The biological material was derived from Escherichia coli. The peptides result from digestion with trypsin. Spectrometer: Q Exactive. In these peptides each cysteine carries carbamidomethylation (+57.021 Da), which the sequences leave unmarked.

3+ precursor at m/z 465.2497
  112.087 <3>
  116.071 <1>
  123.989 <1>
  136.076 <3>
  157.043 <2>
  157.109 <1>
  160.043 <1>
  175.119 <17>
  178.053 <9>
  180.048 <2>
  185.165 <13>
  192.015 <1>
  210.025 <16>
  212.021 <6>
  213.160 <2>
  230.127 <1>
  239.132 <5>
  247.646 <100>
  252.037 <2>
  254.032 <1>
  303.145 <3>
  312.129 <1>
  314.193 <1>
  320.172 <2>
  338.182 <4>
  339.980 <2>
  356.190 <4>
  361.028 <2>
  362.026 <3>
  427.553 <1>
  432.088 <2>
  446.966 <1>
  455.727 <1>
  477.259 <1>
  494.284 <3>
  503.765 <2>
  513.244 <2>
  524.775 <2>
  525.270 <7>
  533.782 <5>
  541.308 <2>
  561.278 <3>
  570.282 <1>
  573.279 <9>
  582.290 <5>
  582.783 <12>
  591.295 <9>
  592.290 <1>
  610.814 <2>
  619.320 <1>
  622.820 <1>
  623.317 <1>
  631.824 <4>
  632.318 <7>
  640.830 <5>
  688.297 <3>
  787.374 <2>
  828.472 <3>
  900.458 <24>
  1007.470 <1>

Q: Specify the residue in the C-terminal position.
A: Arginine, written R.

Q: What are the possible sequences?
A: LVDGRFPDYRR
Match confidence: 99%

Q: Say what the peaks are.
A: 175.12 = y1, 494.28 = y3, 247.65 = y3++, 533.78 = y8++, 356.19 = y8+++, 591.30 = y9++, 640.83 = y10++, 427.55 = y10+++, 213.16 = b2, 541.31 = b5, 900.46 = b8, 157.11 = y1-H2O, 314.19 = y2-NH3, 477.26 = y3-NH3, 239.13 = y3-NH3++, 592.29 = y4-NH3, 524.78 = y8-H2O++, 525.27 = y8-NH3++, 582.29 = y9-H2O++, 582.78 = y9-NH3++, 631.82 = y10-H2O++, 632.32 = y10-NH3++, 185.17 = a2, 320.17 = YR internal, 112.09 = immonium R-NH3, 136.08 = immonium Y